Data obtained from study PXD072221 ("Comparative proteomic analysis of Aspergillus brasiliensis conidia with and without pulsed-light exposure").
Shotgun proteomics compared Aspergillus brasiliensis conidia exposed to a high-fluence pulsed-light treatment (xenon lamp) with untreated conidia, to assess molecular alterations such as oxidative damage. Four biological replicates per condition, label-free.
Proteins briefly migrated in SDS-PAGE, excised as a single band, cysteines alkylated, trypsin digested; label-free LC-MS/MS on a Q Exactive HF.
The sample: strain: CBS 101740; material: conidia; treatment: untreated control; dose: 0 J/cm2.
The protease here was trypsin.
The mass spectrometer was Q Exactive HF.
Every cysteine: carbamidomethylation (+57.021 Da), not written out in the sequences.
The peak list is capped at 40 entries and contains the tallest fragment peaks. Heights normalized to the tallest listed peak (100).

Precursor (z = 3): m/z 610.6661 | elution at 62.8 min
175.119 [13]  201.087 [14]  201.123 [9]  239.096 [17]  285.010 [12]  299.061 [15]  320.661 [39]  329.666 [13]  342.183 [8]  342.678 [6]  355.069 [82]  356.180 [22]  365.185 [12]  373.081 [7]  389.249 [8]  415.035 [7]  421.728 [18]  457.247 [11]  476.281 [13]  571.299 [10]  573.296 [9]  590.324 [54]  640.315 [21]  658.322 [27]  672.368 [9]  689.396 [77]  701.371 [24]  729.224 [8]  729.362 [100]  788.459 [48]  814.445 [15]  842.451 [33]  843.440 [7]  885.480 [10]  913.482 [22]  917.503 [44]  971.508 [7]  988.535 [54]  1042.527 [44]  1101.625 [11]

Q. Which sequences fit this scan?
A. RVSGGNSALAEVVNSLTR
Confidence: 99%

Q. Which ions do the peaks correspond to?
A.
y1	175.12
internal AE	201.09
internal SL	201.12
b7-H2O 2+	320.66
b7 2+	329.67
b8-H2O 2+	356.18
b8 2+	365.19
y3	389.25
b9 2+	421.73
b5	457.25
y4	476.28
b6	571.30
y5-NH3	573.30
y5	590.32
b7-H2O	640.32
b7	658.32
y6-NH3	672.37
y6	689.40
a8	701.37
b8	729.36
y7	788.46
b9	842.45
b10	913.48
y8	917.50
y9-NH3	971.51
y9	988.54
b11	1042.53
y10	1101.63

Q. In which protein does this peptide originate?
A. Nephrocystin 3-like N-terminal domain-containing protein (ASPBRDRAFT_211648, A0A1L9U3L0), residues 53 to 70.